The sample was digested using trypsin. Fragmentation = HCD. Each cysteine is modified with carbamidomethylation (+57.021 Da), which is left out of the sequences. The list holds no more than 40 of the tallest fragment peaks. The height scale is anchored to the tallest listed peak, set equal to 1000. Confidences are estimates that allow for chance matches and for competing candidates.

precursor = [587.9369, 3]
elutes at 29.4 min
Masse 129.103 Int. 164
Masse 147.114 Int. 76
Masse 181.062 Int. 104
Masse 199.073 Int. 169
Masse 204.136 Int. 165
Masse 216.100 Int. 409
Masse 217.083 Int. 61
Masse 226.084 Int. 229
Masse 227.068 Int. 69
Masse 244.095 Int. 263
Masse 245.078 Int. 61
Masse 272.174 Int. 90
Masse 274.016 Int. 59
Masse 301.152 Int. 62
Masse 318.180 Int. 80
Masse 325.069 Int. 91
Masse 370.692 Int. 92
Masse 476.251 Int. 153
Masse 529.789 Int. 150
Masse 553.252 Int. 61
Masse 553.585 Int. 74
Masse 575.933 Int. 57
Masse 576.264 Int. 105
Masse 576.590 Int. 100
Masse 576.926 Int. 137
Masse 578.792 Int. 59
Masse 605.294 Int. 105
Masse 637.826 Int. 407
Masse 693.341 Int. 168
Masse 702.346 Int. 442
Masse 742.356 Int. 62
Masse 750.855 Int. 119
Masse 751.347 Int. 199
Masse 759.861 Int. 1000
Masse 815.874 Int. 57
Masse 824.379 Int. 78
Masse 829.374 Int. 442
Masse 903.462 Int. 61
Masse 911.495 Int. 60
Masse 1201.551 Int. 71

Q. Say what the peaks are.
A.
y1 +K: 147.11
y2 +G: 204.14
y3 +N: 318.18
y5 +SA: 476.25
y6 +E: 605.29
y10++: 529.79
y12++ +TD: 637.83
y13++ +E: 702.35
y14++ +D: 759.86
y15++ +E: 824.38
b2 +NE: 244.10
y1-H2O: 129.10
y3-NH3: 301.15
y11-NH3++: 578.79
y13-H2O++: 693.34
y14-H2O++: 750.86
y14-NH3++: 751.35
y15-NH3++: 815.87
b2-H2O: 226.08
b2-NH3: 227.07
a2: 216.10
int(TD-H2O): 199.07
int(TD): 217.08
int(ED): 245.08

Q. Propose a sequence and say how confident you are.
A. NEDETDRPSLESANGK
P(correct): 99%